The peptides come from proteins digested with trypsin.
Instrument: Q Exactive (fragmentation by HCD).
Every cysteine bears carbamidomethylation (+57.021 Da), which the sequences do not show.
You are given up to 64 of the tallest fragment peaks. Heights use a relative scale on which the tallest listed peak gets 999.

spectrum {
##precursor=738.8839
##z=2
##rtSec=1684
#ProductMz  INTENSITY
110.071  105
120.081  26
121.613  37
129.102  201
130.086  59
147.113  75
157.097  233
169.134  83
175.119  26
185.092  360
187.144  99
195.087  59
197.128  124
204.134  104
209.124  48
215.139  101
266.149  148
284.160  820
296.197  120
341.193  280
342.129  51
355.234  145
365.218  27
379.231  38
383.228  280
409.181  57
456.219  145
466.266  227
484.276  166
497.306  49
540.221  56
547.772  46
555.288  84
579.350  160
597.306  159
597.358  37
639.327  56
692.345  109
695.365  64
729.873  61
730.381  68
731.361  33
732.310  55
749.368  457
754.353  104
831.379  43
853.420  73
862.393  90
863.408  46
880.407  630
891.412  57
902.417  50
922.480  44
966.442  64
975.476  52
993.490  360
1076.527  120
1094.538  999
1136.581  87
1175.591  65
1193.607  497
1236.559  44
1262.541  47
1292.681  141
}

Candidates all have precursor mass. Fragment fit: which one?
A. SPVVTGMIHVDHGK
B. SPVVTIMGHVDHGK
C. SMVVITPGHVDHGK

(B)
Matches (b and y ions) = 19 for A, 22 for B and 10 for C.

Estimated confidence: secure, 99%
Matched peaks:
mz,ion
147.113,y1
204.134,y2
341.193,y3
456.219,y4
555.288,y5
692.345,y6
749.368,y7
880.407,y8
993.490,y9
1094.538,y10
547.772,y10++
1193.607,y11
597.306,y11++
1292.681,y12
695.365,y13++
185.092,b2
284.160,b3
383.228,b4
484.276,b5
597.358,b6
922.480,b9
1136.581,b11
129.102,y1-H2O
130.086,y1-NH3
731.361,y7-H2O
862.393,y8-H2O
975.476,y9-H2O
1076.527,y10-H2O
1175.591,y11-H2O
266.149,b3-H2O
365.218,b4-H2O
466.266,b5-H2O
579.350,b6-H2O
157.097,a2
355.234,a4
729.873,parent-H2O++
169.134,internal PV-CO
187.144,internal TI-CO
195.087,internal GH
197.128,internal PV
215.139,internal TI
296.197,internal PVV
409.181,internal GHVD
110.071,imm H
730.381,parent-H2O++ iso1